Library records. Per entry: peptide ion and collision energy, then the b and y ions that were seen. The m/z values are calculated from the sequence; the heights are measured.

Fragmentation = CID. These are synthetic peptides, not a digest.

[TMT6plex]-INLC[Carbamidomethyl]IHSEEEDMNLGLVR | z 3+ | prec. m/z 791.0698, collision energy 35
274.187: 5 <y(2)>
343.254: 16 <b(1)>
387.271: 5 <y(3)>
401.734: 5 <y(7)^2+>
444.293: 9 <y(4)>
457.297: 20 <b(2)>
490.781: 75 <b(6)^2+>
523.769: 5 <y(9)^2+>
534.297: 45 <b(7)^2+>
557.377: 25 <y(5)>
570.381: 20 <b(3)>
588.290: 5 <y(10)^2+>
598.818: 20 <b(8)^2+>
652.811: 18 <y(11)^2+>
663.340: 36 <b(9)^2+>
671.420: 25 <y(6)>
696.327: 11 <y(12)^2+>
727.861: 45 <b(10)^2+>
730.412: 61 <b(4)>
764.857: 52 <y(13)^2+>
802.460: 57 <y(7)>
843.496: 100 <b(5)>
901.414: 16 <y(15)^2+>
907.916: 27 <b(13)^2+>
917.487: 36 <y(8)>
957.956: 5 <y(16)^2+>
964.458: 23 <b(14)^2+>
980.555: 25 <b(6)>
992.969: 18 <b(15)^2+>
1014.977: 5 <y(17)^2+>
1046.530: 32 <y(9)>
1049.511: 18 <b(16)^2+>
1067.587: 9 <b(7)>
1099.045: 25 <b(17)^2+>
1175.573: 25 <y(10)>
1304.615: 25 <y(11)>
1325.672: 2 <b(9)>
1391.647: 48 <y(12)>
1528.706: 2 <y(13)>

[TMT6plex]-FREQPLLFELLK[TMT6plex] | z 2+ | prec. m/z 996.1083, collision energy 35
376.276: 77 <y(1)>
377.239: 18 <b(1)>
489.360: 33 <y(2)>
500.793: 1 <b(6)^2+>
533.340: 24 <b(2)>
552.865: 2 <y(7)^2+>
557.335: 11 <b(7)^2+>
601.392: 7 <y(8)^2+>
602.444: 75 <y(3)>
630.869: 11 <b(8)^2+>
662.382: 34 <b(3)>
665.421: 2 <y(9)^2+>
695.390: 55 <b(9)^2+>
729.942: 4 <y(10)^2+>
731.486: 29 <y(4)>
751.932: 40 <b(10)^2+>
790.441: 20 <b(4)>
807.993: 16 <y(11)^2+>
808.474: 16 <b(11)^2+>
878.555: 51 <y(5)>
887.494: 13 <b(5)>
1000.578: 4 <b(6)>
1104.723: 12 <y(7)>
1113.662: 33 <b(7)>
1201.776: 60 <y(8)>
1260.730: 29 <b(8)>
1329.834: 37 <y(9)>
1389.773: 100 <b(9)>
1458.877: 36 <y(10)>
1502.857: 40 <b(10)>
1614.978: 11 <y(11)>
1615.941: 83 <b(11)>

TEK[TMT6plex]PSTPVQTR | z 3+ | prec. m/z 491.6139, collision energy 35
175.119: 5 <y(1)>
202.616: 1 <y(3)^2+>
231.098: 13 <b(2)>
276.167: 2 <y(2)>
294.681: 26 <b(3)^2+>
300.677: 23 <y(5)^2+>
343.208: 6 <b(4)^2+>
351.201: 6 <y(6)^2+>
386.724: 18 <b(5)^2+>
404.225: 15 <y(3)>
437.248: 73 <b(6)^2+>
443.243: 100 <y(8)^2+>
485.774: 19 <b(7)^2+>
503.294: 6 <y(4)>
535.308: 6 <b(8)^2+>
588.355: 96 <b(3)>
599.337: 3 <b(9)^2+>
600.346: 98 <y(5)>
621.872: 58 <y(9)^2+>
649.861: 6 <b(10)^2+>
685.408: 2 <b(4)>
686.393: 5 <y(10)^2+>
701.394: 15 <y(6)>
772.440: 3 <b(5)>
788.426: 6 <y(7)>
873.488: 9 <b(6)>
885.479: 11 <y(8)>

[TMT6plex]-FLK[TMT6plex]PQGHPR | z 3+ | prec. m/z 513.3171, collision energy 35
175.119: 6 <y(1)>
272.172: 6 <y(2)>
377.239: 9 <b(1)>
409.231: 1 <y(3)>
424.294: 19 <b(3)^2+>
466.252: 3 <y(4)>
472.820: 1 <b(4)^2+>
490.323: 6 <b(2)>
524.814: 3 <y(7)^2+>
536.850: 6 <b(5)^2+>
565.360: 9 <b(6)^2+>
581.356: 12 <y(8)^2+>
594.311: 1 <y(5)>
633.890: 40 <b(7)^2+>
682.416: 7 <b(8)^2+>
691.363: 100 <y(6)>
847.581: 2 <b(3)>

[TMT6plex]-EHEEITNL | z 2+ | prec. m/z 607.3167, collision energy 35
246.145: 3 <y(2)>
347.193: 5 <y(3)>
377.682: 8 <b(4)^2+>
434.224: 17 <b(5)^2+>
460.277: 2 <y(4)>
484.748: 13 <b(6)^2+>
496.272: 2 <b(2)>
541.769: 100 <b(7)^2+>
589.319: 4 <y(5)>
625.314: 3 <b(3)>
754.357: 8 <b(4)>
867.441: 23 <b(5)>
968.489: 10 <b(6)>

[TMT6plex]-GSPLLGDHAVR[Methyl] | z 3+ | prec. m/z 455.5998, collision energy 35
180.124: 2 <y(3)^2+>
189.135: 13 <y(1)>
248.653: 41 <y(4)^2+>
287.192: 1 <b(1)>
288.203: 13 <y(2)>
306.167: 7 <y(5)^2+>
334.677: 34 <y(6)^2+>
359.240: 36 <y(3)>
374.224: 27 <b(2)>
391.219: 41 <y(7)^2+>
447.761: 3 <y(8)^2+>
471.276: 5 <b(3)>
496.299: 36 <y(4)>
503.780: 22 <b(8)^2+>
539.804: 15 <y(10)^2+>
584.361: 100 <b(4)>
588.832: 11 <b(10)^2+>
611.326: 15 <y(5)>
668.347: 65 <y(6)>
697.445: 17 <b(5)>
754.466: 6 <b(6)>
781.432: 18 <y(7)>
869.493: 20 <b(7)>

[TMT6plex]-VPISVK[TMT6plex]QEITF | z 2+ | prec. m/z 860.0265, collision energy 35
329.239: 34 <b(1)>
426.291: 1 <b(2)>
539.375: 4 <b(3)>
541.871: 4 <b(6)^2+>
547.326: 1 <y(7)^2+>
605.900: 5 <b(7)^2+>
626.407: 4 <b(4)>
647.384: 1 <y(9)^2+>
670.421: 32 <b(8)^2+>
695.911: 11 <y(10)^2+>
725.476: 4 <b(5)>
726.963: 38 <b(9)^2+>
777.487: 35 <b(10)^2+>
994.577: 9 <y(6)>
1082.734: 2 <b(6)>
1093.646: 4 <y(7)>
1180.677: 11 <y(8)>
1210.792: 1 <b(7)>
1293.762: 2 <y(9)>
1390.814: 100 <y(10)>

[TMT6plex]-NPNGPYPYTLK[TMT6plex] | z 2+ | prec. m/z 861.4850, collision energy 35
344.213: 35 <b(1)>
376.276: 49 <y(1)>
425.765: 2 <y(5)^2+>
441.266: 4 <b(2)>
489.360: 39 <y(2)>
555.309: 18 <b(3)>
584.334: 5 <y(8)^2+>
590.407: 21 <y(3)>
612.330: 21 <b(4)>
641.356: 4 <y(9)^2+>
689.882: 46 <y(10)^2+>
709.383: 4 <b(5)>
753.471: 5 <y(4)>
850.524: 61 <y(5)>
872.446: 21 <b(6)>
969.499: 4 <b(7)>
1013.587: 9 <y(6)>
1110.640: 28 <y(7)>
1132.562: 16 <b(8)>
1167.661: 30 <y(8)>
1233.610: 14 <b(9)>
1281.704: 9 <y(9)>
1346.694: 32 <b(10)>
1378.757: 100 <y(10)>

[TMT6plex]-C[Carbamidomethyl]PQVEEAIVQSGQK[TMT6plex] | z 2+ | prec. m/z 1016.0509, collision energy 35
376.276: 31 <y(1)>
390.201: 33 <b(1)>
487.254: 2 <b(2)>
504.334: 4 <y(2)>
561.356: 21 <y(3)>
615.312: 13 <b(3)>
648.388: 35 <y(4)>
659.364: 2 <y(10)^2+>
708.898: 5 <y(11)^2+>
714.381: 25 <b(4)>
776.446: 42 <y(5)>
821.454: 8 <y(13)^2+>
843.423: 26 <b(5)>
875.515: 60 <y(6)>
972.466: 100 <b(6)>
988.599: 38 <y(7)>
1043.503: 35 <b(7)>
1059.636: 27 <y(8)>
1156.587: 40 <b(8)>
1188.679: 23 <y(9)>
1255.655: 27 <b(9)>
1317.721: 37 <y(10)>
1383.714: 31 <b(10)>
1416.790: 14 <y(11)>
1470.746: 7 <b(11)>
1527.767: 2 <b(12)>
1544.848: 2 <y(12)>
1641.901: 55 <y(13)>
1655.826: 13 <b(13)>

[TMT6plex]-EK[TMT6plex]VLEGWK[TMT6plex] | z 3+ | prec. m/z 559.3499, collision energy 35
359.213: 86 <b(1)>
374.713: 10 <y(4)^2+>
376.276: 76 <y(1)>
408.273: 52 <b(3)^2+>
464.815: 83 <b(4)^2+>
480.789: 10 <y(6)^2+>
529.337: 100 <b(5)^2+>
562.355: 7 <y(2)>
619.377: 55 <y(3)>
650.887: 34 <b(7)^2+>
659.418: 59 <y(7)^2+>
716.471: 17 <b(2)>
748.419: 34 <y(4)>
815.539: 7 <b(3)>
861.503: 21 <y(5)>
960.572: 17 <y(6)>

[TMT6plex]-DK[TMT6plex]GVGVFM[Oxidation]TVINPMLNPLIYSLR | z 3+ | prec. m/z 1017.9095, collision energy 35
345.197: 7 <b(1)>
375.235: 4 <y(3)>
429.776: 2 <b(4)^2+>
458.287: 4 <b(5)^2+>
488.285: 1 <y(8)^2+>
507.821: 8 <b(6)^2+>
538.298: 17 <y(4)>
544.827: 1 <y(9)^2+>
581.355: 13 <b(7)^2+>
610.347: 1 <y(10)^2+>
651.382: 8 <y(5)>
654.873: 17 <b(8)^2+>
658.873: 13 <y(11)^2+>
702.455: 4 <b(2)>
705.397: 31 <b(9)^2+>
715.895: 5 <y(12)^2+>
754.931: 82 <b(10)^2+>
759.477: 7 <b(3)>
764.466: 6 <y(6)>
772.437: 3 <y(13)^2+>
811.473: 73 <b(11)^2+>
821.971: 2 <y(14)^2+>
858.545: 8 <b(4)>
861.519: 51 <y(7)>
868.495: 100 <b(12)^2+>
872.495: 2 <y(15)^2+>
915.566: 7 <b(5)>
917.021: 10 <b(13)^2+>
946.013: 4 <y(16)^2+>
975.562: 56 <y(8)>
982.541: 16 <b(14)^2+>
1039.083: 24 <b(15)^2+>
1069.081: 2 <y(18)^2+>
1088.646: 24 <y(9)>
1096.105: 35 <b(16)^2+>
1097.592: 3 <y(19)^2+>
1144.631: 4 <b(17)^2+>
1147.126: 2 <y(20)^2+>
1161.703: 7 <b(7)>
1175.637: 2 <y(21)^2+>
1201.173: 15 <b(18)^2+>
1219.687: 9 <y(10)>
1257.715: 40 <b(19)^2+>
1308.739: 3 <b(8)>
1316.740: 87 <y(11)>
1339.247: 10 <b(20)^2+>
1354.266: 14 <y(22)^2+>
1382.763: 5 <b(21)^2+>
1409.786: 1 <b(9)>
1430.782: 52 <y(12)>
1439.305: 5 <b(22)^2+>
1508.855: 6 <b(10)>
1543.866: 33 <y(13)>
1621.939: 6 <b(11)>
1642.935: 2 <y(14)>
1735.982: 6 <b(12)>
1743.983: 1 <y(15)>

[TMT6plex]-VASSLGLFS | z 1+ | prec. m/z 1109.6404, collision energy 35
329.239: 5 <b(1)>
400.276: 10 <b(2)>
487.308: 14 <b(3)>
574.340: 27 <b(4)>
687.424: 32 <b(5)>
744.445: 65 <b(6)>
781.409: 6 <y(8)>
857.529: 97 <b(7)>
1004.598: 100 <b(8)>

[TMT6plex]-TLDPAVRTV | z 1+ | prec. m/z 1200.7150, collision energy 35
559.329: 4 <b(3)>
642.393: 100 <y(6)>
826.487: 1 <b(6)>
982.588: 3 <b(7)>
1083.636: 2 <b(8)>